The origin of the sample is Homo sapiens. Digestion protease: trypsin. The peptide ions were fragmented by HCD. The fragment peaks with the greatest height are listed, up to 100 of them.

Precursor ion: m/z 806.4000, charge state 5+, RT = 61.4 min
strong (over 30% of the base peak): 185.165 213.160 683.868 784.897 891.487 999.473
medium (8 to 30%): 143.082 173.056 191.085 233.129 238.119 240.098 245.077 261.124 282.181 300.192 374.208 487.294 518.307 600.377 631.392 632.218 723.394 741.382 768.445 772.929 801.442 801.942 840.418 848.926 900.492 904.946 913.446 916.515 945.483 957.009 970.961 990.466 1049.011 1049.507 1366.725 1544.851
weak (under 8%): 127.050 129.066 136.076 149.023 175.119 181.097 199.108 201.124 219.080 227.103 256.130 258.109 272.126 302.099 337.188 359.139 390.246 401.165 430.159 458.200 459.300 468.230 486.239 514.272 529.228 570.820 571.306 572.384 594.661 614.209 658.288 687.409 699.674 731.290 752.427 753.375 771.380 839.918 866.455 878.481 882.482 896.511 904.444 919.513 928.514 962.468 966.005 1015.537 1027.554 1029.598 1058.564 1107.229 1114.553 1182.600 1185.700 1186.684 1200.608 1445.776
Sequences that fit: {"PYLLISTQIRMEVGPTMVGDEQSDPELMQHLGASKR selected as M+1": 0.90}
Modified residues: none; Calculated mass: 4026.0013 Da; Backbone bonds with an ion: 28 of 35; Organism: Homo sapiens; Measured neutral mass: 4026.964 Da (M+1 peak); Order not fixed by the main ion series: P1-Y2, T7-Q8, M11-E12, P15-T16, P25-E26, G32-A33, S34-K35
Peak annotations:
* 129.066 = internal GA
* 136.076 = immonium Y
* 173.056 = internal GD
* 175.119 = y1+
* 181.097 = internal PT-H2O
* 199.108 = internal PT
* 201.124 = internal IS
* 227.103 = internal PE
* 233.129 = a2+
* 238.119 = internal GPT-H2O
* 240.098 = internal EQ-H2O
* 245.077 = internal DE
* 256.130 = internal GPT
* 258.109 = internal EQ
* 261.124 = b2+
* 272.126 = internal VGD
* 302.099 = internal GDE
* 374.208 = b3+
* 390.246 = y3+
* 401.165 = internal VGDE
* 430.159 = internal GDEQ
* 459.300 = a4+
* 486.239 = internal PTMVG
* 487.294 = b4+
* 514.272 = y9++
* 518.307 = y5+
* 570.820 = y10++
* 572.384 = a5+
* 600.377 = b5+
* 631.392 = y6+
* 683.868 = y12++
* 687.409 = b6+
* 699.674 = y19+++
* 723.394 = b12++
* 741.382 = y13++
* 768.445 = y7+
* 772.929 = b13++
* 784.897 = y14++
* 801.442 = b14++
* 801.942 = b14++ isotope
* 839.918 = y15-H2O++
* 840.418 = y15-NH3++
* 848.926 = y15++
* 891.487 = b16-H2O++
* 896.511 = y8+
* 900.492 = b16++
* 913.446 = y16++
* 916.515 = b8+
* 957.009 = b17-H2O++
* 966.005 = b17++
* 970.961 = y17++
* 990.466 = y18-H2O++
* 999.473 = y18++
* 1015.537 = b18++
* 1027.554 = y9+
* 1029.598 = b9+
* 1049.011 = y19++
* 1049.507 = y19++ isotope
* 1185.700 = b10+
* 1366.725 = y12+
* 1445.776 = b12+
* 1544.851 = b13+